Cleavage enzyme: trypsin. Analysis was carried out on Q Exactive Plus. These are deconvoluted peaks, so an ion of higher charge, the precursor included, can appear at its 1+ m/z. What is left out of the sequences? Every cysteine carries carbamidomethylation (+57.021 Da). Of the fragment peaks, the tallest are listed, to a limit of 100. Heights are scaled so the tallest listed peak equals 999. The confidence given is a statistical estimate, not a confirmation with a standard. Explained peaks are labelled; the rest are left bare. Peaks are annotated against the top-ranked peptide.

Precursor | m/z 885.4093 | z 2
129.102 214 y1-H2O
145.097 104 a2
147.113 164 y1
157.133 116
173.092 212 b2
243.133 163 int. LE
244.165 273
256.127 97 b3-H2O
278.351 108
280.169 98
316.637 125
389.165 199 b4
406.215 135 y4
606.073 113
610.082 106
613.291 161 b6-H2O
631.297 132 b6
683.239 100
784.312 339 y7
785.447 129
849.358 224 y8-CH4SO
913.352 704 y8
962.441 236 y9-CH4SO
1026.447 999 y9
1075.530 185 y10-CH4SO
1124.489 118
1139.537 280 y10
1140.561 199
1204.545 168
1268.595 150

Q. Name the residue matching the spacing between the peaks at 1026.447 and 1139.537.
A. With a residue mass of 113.084, leucine or isoleucine (L/I) matches the gap of 113.090.

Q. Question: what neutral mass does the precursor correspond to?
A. (m/z − 1.00728) × 2 = 1768.804 Da.

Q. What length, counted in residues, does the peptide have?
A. Residues: 16.

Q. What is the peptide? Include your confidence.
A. ATTDLEILEM(+15.99)CAGAMK
How sure: high, 90%
Close rivals: ATTDLEILEMCAGAM(+15.99)K [very low, 10%]
The site of the modification is ambiguous.